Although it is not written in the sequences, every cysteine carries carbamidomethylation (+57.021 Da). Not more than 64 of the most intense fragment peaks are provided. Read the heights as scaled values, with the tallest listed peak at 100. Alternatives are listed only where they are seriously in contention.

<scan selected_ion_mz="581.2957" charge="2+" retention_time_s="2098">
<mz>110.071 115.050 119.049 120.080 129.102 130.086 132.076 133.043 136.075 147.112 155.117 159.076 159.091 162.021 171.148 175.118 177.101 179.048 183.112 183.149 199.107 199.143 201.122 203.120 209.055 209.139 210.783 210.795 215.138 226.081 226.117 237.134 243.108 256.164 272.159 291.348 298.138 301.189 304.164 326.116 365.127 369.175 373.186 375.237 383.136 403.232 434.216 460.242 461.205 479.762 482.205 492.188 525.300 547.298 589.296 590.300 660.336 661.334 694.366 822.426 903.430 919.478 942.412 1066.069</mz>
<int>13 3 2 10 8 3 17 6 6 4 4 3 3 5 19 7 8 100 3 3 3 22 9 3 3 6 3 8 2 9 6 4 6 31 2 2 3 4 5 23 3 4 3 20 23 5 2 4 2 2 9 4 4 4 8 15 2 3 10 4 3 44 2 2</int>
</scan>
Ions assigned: 175.118 = y1, 434.216 = y3, 547.298 = y4, 694.366 = y5, 822.426 = y6, 919.478 = y7, 460.242 = y7^2, 243.108 = b2, 226.081 = b2-NH3, 120.080 = F immonium
Shortlist:
  NQPQFIQMR - 99%
Formula: C50H80N16O14S; Monoisotopic mass: 1160.5761 Da; Mass error: +0.7 ppm; Share of listed intensity explained: 18%; Observed mass: 1160.577 Da; Order taken from the database: N1-Q2, Q7-M8

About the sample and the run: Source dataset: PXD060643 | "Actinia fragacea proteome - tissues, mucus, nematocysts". The sample under study is from Actinia fragacea. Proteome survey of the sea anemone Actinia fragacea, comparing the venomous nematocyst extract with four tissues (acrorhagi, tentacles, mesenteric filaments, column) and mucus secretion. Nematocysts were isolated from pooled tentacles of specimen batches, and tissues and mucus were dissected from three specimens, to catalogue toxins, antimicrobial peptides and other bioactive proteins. Sample details: extract: SDT buffer protein extract, trypsin digest. Digest: trypsin. The instrument used was Q Exactive HF.